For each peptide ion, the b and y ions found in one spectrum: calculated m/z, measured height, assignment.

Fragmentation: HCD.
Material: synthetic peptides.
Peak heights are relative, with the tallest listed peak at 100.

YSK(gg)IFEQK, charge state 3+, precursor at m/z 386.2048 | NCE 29
147.11 <34> y1 / 251.10 <14> b2 / 275.17 <37> y2 / 276.14 <4> y4^2
404.21 <26> y3 / 493.24 <14> b3 / 551.28 <100> y4 / 606.32 <3> b4
664.37 <54> y5

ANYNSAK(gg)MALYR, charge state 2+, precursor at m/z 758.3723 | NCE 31
175.12 <28> y1 / 186.09 <90> b2 / 338.18 <44> y2 / 349.15 <15> b3
451.27 <37> y3 / 463.19 <7> b4 / 522.30 <55> y4 / 527.28 <5> y8^2
550.23 <8> b5 / 584.30 <5> y9^2 / 653.34 <94> y5 / 665.83 <22> y10^2
722.85 <6> y11^2 / 863.40 <6> b7 / 895.48 <59> y6 / 966.52 <63> y7
1053.55 <100> y8 / 1167.59 <68> y9 / 1330.66 <18> y10

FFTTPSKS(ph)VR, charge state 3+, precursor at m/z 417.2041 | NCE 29
175.12 <21> y1 / 274.19 <34> y2 / 295.14 <10> b2 / 328.66 <8> y5^2
377.19 <100> y6^2 / 427.71 <22> y7^2 / 441.19 <7> y3 / 551.77 <7> y9^2
753.37 <51> y6

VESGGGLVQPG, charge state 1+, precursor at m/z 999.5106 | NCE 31
173.09 <24> y2 / 229.12 <8> b2 / 301.15 <15> y3 / 316.15 <6> b3
373.17 <2> b4 / 400.22 <2> y4 / 430.19 <4> b5 / 487.21 <20> b6
570.32 <9> y6 / 600.30 <100> b7 / 699.37 <45> b8 / 827.43 <25> b9

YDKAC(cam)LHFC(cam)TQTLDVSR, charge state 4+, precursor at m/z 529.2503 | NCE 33
175.12 <11> y1 / 262.15 <17> y2 / 279.10 <5> b2 / 361.22 <38> y3
407.19 <2> b3 / 444.71 <6> b7^2 / 476.25 <100> y4 / 478.23 <5> b4
509.22 <1> b12^3 / 518.24 <8> b8^2 / 585.26 <1> b14^3 / 589.33 <22> y5
598.25 <8> b9^2 / 638.26 <2> b5 / 648.78 <8> b10^2 / 690.38 <15> y6
712.81 <6> b11^2 / 751.34 <3> b6 / 763.33 <2> b12^2 / 888.40 <5> b7
1035.47 <3> b8 / 1195.50 <1> b9

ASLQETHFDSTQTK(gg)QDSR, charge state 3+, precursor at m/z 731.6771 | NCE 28
159.08 <24> b2 / 175.12 <8> y1 / 262.15 <98> y2 / 272.16 <5> b3
374.19 <13> y5^2 / 377.18 <25> y3 / 400.22 <10> b4 / 424.71 <26> y6^2
488.74 <7> y7^2 / 505.24 <59> y4 / 515.24 <5> b9^2 / 529.26 <4> b5
539.27 <13> y8^2 / 558.75 <6> b10^2 / 582.78 <15> y9^2 / 640.30 <7> y10^2
673.30 <21> b12^2 / 713.83 <15> y11^2 / 723.83 <6> b13^2 / 747.37 <55> y5
767.37 <7> b7 / 782.36 <36> y12^2 / 832.88 <53> y13^2 / 844.90 <7> b14^2
848.42 <100> y6 / 897.41 <72> y14^2 / 908.93 <4> b15^2 / 914.44 <6> b8
961.44 <72> y15^2 / 966.44 <26> b16^2 / 976.48 <29> y7 / 1009.96 <4> b17^2
1017.98 <49> y16^2 / 1029.46 <26> b9 / 1061.49 <15> y17^2 / 1077.53 <6> y8
1116.50 <13> b10 / 1164.56 <13> y9 / 1217.54 <14> b11 / 1279.59 <9> y10
1345.60 <12> b12 / 1426.66 <6> y11 / 1446.65 <6> b13

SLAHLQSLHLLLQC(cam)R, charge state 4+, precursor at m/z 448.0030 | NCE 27
175.12 <5> y1 / 201.12 <17> b2 / 335.15 <12> y2 / 409.22 <4> b4
463.21 <23> y3 / 470.26 <8> y7^2 / 494.27 <19> b9^2 / 506.62 <24> y12^3
522.30 <3> b5 / 526.81 <5> y8^2 / 530.30 <100> y13^3 / 550.81 <17> b10^2
567.99 <21> y14^3 / 570.32 <9> y9^2 / 576.29 <34> y4 / 607.36 <11> b11^2
634.35 <12> y10^2 / 650.36 <7> b6 / 689.38 <35> y5 / 690.89 <41> y11^2
759.42 <5> y12^2 / 802.46 <16> y6 / 850.48 <3> b8 / 939.52 <3> y7

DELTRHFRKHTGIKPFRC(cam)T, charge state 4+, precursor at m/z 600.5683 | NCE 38
120.07 <4> y1 / 245.08 <9> b2 / 280.10 <3> y2 / 340.66 <26> y5^2
358.16 <1> b3 / 404.71 <3> y6^2 / 436.20 <5> y3 / 489.76 <1> y8^2
493.59 <4> b12^3 / 528.27 <2> b8^2 / 531.29 <2> b13^3 / 540.29 <2> y9^2
573.98 <4> b14^3 / 583.27 <19> y4 / 592.32 <4> b9^2 / 606.34 <1> b15^3
615.31 <3> b5 / 680.32 <100> y5 / 707.39 <2> b17^3 / 711.37 <2> b11^2
719.07 <1> y17^3 / 739.88 <21> b12^2 / 796.43 <13> b13^2 / 808.41 <6> y6
860.47 <10> b14^2 / 978.52 <2> y8